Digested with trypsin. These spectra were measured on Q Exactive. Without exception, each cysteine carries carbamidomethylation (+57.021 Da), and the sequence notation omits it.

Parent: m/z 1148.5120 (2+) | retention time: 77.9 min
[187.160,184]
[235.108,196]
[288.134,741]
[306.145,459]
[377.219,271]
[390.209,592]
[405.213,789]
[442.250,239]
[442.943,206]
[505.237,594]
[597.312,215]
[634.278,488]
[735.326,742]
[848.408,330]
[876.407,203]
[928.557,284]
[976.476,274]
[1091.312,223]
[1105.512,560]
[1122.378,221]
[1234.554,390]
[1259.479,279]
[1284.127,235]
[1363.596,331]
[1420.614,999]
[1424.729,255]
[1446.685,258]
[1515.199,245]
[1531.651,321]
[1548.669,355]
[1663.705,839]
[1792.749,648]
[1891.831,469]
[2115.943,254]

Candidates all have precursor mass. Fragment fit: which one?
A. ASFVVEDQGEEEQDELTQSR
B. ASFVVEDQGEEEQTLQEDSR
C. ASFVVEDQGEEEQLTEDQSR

Best fit: C
Matched fragment ions of the b and y series: 14 for A, 14 for B and 16 for C.

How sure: 99%
Peak labels: 390.209 [y3]; 505.237 [y4]; 634.278 [y5]; 735.326 [y6]; 848.408 [y7]; 976.476 [y8]; 1105.512 [y9]; 1234.554 [y10]; 1363.596 [y11]; 1420.614 [y12]; 1548.669 [y13]; 1663.705 [y14]; 1792.749 [y15]; 306.145 [b3]; 405.213 [b4]; 876.407 [b8]; 1531.651 [y13-NH3]; 288.134 [b3-H2O]; 377.219 [a4]; 235.108 [internal SF]